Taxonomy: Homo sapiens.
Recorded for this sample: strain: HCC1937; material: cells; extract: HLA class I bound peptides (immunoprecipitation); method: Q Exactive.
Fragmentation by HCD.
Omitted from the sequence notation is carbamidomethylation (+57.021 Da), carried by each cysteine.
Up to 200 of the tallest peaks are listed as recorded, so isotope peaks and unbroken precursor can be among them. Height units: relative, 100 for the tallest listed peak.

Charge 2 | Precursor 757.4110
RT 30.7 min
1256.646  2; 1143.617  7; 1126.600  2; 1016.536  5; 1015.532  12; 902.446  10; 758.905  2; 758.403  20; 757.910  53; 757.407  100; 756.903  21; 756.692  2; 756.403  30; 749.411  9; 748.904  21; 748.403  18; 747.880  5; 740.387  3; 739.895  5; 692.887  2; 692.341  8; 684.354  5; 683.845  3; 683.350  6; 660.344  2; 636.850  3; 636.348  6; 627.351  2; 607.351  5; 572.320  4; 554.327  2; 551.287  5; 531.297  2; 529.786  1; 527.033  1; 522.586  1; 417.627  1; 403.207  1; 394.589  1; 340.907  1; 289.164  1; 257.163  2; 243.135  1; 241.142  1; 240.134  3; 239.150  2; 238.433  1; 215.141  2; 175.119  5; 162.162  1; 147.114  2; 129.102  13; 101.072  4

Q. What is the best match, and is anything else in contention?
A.
1. ELQKLNQEKNNR - almost certain, 99%

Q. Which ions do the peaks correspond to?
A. 101.072 = imm. Q, 175.119 = y1, 215.141 = a2, 243.135 = b2, 257.163 = internal QK, 289.164 = y2, 403.207 = y3, 531.297 = y4, 572.320 = y9²⁺, 627.351 = y10-H2O²⁺, 636.348 = y10²⁺, 636.850 = y10²⁺ 13C, 660.344 = y5, 692.887 = y11²⁺, 748.403 = precursor-H2O²⁺, 748.904 = precursor-NH3²⁺, 749.411 = precursor-NH3²⁺ 13C, 757.407 = precursor²⁺, 757.910 = precursor²⁺ 13C, 902.446 = y7, 1015.532 = y8, 1016.536 = y8 13C, 1126.600 = y9-NH3, 1143.617 = y9